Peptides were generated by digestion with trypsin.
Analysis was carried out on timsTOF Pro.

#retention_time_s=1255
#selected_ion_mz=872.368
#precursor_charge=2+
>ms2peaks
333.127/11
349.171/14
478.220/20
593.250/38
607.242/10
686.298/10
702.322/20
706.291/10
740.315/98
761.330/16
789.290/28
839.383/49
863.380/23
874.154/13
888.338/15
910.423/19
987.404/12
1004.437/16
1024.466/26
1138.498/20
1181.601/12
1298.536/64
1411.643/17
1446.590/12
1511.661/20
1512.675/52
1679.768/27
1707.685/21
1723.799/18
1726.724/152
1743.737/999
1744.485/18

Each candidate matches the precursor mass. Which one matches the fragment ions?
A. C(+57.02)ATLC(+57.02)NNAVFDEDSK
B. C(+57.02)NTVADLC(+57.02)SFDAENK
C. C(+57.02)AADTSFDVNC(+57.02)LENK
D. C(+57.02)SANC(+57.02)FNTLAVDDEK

C(+57.02)ATLC(+57.02)NNAVFDEDSK (A). b and y ion matches: 13 for A, 0 for B, 2 for C and 0 for D.

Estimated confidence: 99%
Fragment ions: {"y3 +DSK": 349.171, "y4 +E": 478.220, "y5 +D": 593.250, "y6 +F": 740.315, "y7 +V": 839.383, "y8 +A": 910.423, "y9 +N": 1024.466, "y10 +N": 1138.498, "y11 +C(+57.02)": 1298.536, "y12 +L": 1411.643, "y13 +T": 1512.675, "b3 +C(+57.02)AT": 333.127, "b9": 1004.437, "b8-NH3": 888.338, "b9-NH3": 987.404, "prec-H2O++": 863.380, "prec": 1743.737}